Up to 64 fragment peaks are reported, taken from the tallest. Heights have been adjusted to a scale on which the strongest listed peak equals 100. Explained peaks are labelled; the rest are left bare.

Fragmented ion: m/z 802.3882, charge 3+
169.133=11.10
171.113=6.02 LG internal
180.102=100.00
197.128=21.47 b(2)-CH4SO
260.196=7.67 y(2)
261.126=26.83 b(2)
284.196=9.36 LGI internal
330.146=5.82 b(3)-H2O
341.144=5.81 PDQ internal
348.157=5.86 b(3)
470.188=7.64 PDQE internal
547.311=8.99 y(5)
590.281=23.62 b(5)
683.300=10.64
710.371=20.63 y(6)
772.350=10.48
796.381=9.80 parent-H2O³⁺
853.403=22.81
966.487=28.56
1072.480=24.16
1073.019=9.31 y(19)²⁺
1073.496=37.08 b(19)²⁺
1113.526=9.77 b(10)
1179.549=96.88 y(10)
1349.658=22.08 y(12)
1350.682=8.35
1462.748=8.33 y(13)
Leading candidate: LM[Oxidation]SIESEHLGIPDQEYSAEIK
Confidence in the match: 0.99
Theoretical neutral mass: 2404.1468 Da; Explained intensity: 61%; Backbone bonds with an ion: 10 of 20; Protein match: DNA sliding clamp PCNA (CHLRE_12g515850v5, A8JHX0); Residues: 118-138; Organism: Chlamydomonas reinhardtii; Residues the ladder does not order: L1-M2, I4-E5, S6-H8, P12-E15, S17-E19, I20-K21

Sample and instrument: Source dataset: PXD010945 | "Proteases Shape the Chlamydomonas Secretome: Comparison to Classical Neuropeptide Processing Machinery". Source organism: Chlamydomonas reinhardtii. The proteins underwent trypsin digestion. These spectra were measured on Orbitrap Fusion.